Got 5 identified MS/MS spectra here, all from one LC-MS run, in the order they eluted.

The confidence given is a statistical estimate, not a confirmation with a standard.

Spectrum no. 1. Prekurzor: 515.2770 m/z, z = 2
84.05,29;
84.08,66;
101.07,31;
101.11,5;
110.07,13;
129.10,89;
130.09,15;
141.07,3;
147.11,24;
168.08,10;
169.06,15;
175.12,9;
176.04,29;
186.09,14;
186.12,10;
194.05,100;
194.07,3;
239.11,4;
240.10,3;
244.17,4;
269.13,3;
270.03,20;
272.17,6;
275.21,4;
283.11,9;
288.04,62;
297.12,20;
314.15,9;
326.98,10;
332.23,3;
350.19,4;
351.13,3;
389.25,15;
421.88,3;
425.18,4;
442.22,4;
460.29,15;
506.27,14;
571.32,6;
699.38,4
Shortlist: {"QGQQQAGGKK": "99%"}
Observed mass: 1028.539 Da
Fragment matches: 147.11 [y1], 275.21 [y2], 332.23 [y3], 389.25 [y4], 460.29 [y5], 186.09 [b2], 314.15 [b3], 442.22 [b9 2+], 129.10 [y1-H2O], 130.09 [y1-NH3], 571.32 [y6-NH3], 699.38 [y7-NH3], 350.19 [y7-NH3 2+], 168.08 [b2-H2O], 169.06 [b2-NH3], 297.12 [b3-NH3], 425.18 [b4-NH3], 101.07 [a1], 506.27 [prec-H2O 2+], 84.05 [immonium Q-NH3], 84.08 [immonium K-NH3], 101.11 [immonium K]

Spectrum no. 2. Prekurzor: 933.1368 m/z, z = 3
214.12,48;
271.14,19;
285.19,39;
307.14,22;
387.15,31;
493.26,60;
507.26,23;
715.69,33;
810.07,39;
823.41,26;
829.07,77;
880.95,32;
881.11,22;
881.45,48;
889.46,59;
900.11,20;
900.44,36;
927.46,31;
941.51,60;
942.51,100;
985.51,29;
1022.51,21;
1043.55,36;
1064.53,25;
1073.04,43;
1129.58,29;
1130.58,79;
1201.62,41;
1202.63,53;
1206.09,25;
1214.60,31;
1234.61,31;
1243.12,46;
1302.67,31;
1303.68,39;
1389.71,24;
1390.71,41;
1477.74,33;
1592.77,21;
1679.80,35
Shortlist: {"VGGVGPADTHEPLRPEAEPGELERER": "90%"}
Observed mass: 2796.389 Da
Fragment matches: 985.51 [y8], 493.26 [y8 2+], 889.46 [y15 2+], 1022.51 [y17 2+], 1073.04 [y18 2+], 1214.60 [y21 2+], 1243.12 [y22 2+], 881.11 [y24 3+], 900.11 [y25 3+], 214.12 [b3], 880.95 [y15-NH3 2+], 1064.53 [y18-NH3 2+], 1206.09 [y21-NH3 2+], 927.46 [prec-NH3 3+], 271.14 [GGVG internal], 881.45 [y24 3+ M+1], 900.44 [y25 3+ M+1]

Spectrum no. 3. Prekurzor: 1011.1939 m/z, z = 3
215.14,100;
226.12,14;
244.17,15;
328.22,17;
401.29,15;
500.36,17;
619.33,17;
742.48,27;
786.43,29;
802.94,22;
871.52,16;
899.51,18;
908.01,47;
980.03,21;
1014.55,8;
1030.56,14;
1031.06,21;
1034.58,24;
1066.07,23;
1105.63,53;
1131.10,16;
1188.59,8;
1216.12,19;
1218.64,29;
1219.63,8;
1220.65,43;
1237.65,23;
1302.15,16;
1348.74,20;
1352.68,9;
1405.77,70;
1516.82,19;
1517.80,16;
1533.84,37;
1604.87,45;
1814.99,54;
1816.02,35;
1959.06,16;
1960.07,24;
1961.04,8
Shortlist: {"TLLTGDGGGEATGSPLAQGKDAYELEVLLR": "99%"}
Observed mass: 3030.560 Da
Fragment matches: 401.29 [y3], 500.36 [y4], 742.48 [y6], 871.52 [y7], 1034.58 [y8], 1105.63 [y9], 1220.65 [y10], 1348.74 [y11], 1405.77 [y12], 1533.84 [y13], 1604.87 [y14], 802.94 [y14 2+], 1814.99 [y16], 908.01 [y16 2+], 1959.06 [y18], 980.03 [y18 2+], 1030.56 [y19 2+], 1066.07 [y20 2+], 1216.12 [y24 2+], 1302.15 [y26 2+], 1352.68 [y27 2+], 215.14 [b2], 328.22 [b3], 1516.82 [y13-NH3], 899.51 [y16-NH3 2+], 1031.06 [y19 2+ M+1], 1960.07 [y18 M+1]

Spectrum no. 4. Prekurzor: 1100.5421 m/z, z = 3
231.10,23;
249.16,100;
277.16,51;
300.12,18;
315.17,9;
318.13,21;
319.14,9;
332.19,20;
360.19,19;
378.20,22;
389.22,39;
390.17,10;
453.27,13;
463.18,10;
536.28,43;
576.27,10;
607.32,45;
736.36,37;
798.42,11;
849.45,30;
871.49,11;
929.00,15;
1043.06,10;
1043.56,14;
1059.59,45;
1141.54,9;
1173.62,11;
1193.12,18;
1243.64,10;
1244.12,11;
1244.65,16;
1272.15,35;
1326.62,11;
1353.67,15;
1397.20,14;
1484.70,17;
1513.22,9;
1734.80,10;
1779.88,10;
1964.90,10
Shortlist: {"YLTESYGTGQDIDDRIVEANPLLEAFGNAK": "99%"}
Observed mass: 3298.604 Da
Fragment matches: 332.19 [y3], 389.22 [y4], 536.28 [y5], 607.32 [y6], 736.36 [y7], 849.45 [y8], 1059.59 [y10], 1173.62 [y11], 1244.65 [y12], 871.49 [y16 2+], 929.00 [y17 2+], 1043.06 [y19 2+], 1193.12 [y22 2+], 1243.64 [y23 2+], 1272.15 [y24 2+], 1353.67 [y25 2+], 1397.20 [y26 2+], 277.16 [b2], 378.20 [b3], 1484.70 [b27 2+], 315.17 [y3-NH3], 360.19 [b3-H2O], 576.27 [b5-H2O], 249.16 [a2], 231.10 [TE internal], 300.12 [TES-H2O internal], 318.13 [TES internal], 319.14 [FGN internal], 453.27 [PLLE internal], 1043.56 [y19 2+ M+1]

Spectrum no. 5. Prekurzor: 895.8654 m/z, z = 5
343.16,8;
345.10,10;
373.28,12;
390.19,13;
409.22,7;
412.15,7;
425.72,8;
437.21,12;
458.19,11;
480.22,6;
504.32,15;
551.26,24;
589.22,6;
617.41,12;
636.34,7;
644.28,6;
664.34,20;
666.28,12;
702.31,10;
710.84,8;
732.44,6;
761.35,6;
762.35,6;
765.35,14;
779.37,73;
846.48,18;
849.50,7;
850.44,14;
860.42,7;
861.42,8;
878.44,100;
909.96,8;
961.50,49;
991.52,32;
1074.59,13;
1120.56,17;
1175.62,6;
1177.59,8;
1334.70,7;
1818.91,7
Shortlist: {"LGEHNIDVLEGNEQFINAAKIITHPNFNGNTLDNDIMLIK": "90%"}
Observed mass: 4474.291 Da
Fragment matches: 373.28 [y3], 504.32 [y4], 617.41 [y5], 732.44 [y6], 846.48 [y7], 961.50 [y8], 1074.59 [y9], 1818.91 [y16], 909.96 [y16 2+], 437.21 [b4], 551.26 [b5], 664.34 [b6], 779.37 [b7], 390.19 [b7 2+], 878.44 [b8], 991.52 [b9], 1120.56 [b10], 1177.59 [b11], 710.84 [b13 2+], 761.35 [b7-H2O], 762.35 [b7-NH3], 860.42 [b8-H2O], 409.22 [a4], 636.34 [a6], 850.44 [a8], 343.16 [NID internal], 345.10 [DND internal], 458.19 [LDND internal], 480.22 [HNID internal], 644.28 [PNFNGN internal]

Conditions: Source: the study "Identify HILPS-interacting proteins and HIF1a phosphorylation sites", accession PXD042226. The specimen is from Homo sapiens. Sample conditions: material: in vitro kinase reaction (recombinant GST-HIF1a); treatment: kinase: PLK1 T210D (active). Protease: trypsin. MS/MS on Q Exactive, fragmentation by HCD.